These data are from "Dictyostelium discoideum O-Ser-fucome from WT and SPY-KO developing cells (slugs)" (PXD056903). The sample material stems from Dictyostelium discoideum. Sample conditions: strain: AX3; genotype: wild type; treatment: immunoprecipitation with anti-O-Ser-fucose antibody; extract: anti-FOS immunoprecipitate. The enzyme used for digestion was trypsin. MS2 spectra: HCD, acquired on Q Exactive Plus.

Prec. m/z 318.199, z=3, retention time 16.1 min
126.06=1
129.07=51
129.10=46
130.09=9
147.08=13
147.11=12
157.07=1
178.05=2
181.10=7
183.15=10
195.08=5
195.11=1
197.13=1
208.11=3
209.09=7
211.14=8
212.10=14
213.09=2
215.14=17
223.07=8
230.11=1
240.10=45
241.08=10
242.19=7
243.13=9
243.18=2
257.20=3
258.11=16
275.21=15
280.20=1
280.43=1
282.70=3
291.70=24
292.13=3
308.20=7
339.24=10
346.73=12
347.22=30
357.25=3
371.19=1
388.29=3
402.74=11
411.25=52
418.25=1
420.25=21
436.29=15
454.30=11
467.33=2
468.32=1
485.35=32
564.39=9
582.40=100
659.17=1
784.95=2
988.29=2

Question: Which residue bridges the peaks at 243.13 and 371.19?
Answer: gap=128.06; residue=glutamine (Q); residue mass=128.06

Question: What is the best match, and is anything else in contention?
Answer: IEQPPLKK (confidence 99%)

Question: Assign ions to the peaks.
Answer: {"y1-H2O": 129.10, "y1-NH3": 130.09, "y1": 147.11, "internal PL-CO": 183.15, "internal PP": 195.11, "internal PL": 211.14, "a2": 215.14, "internal EQ-H2O": 240.10, "internal LK": 242.19, "b2": 243.13, "y4++": 243.18, "y2-H2O": 257.20, "internal EQ": 258.11, "y2": 275.21, "y5++": 291.70, "internal PPL": 308.20, "internal PLK": 339.24, "y6-NH3++": 347.22, "b3": 371.19, "y3": 388.29, "y7-H2O++": 411.25, "y7++": 420.25, "internal PPLK": 436.29, "y4-NH3": 468.32, "y4": 485.35, "y5": 582.40}

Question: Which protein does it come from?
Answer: Nuclear pore complex protein DDB_G0274915 (DDB_G0274915, Q555D2), residues 354 to 361.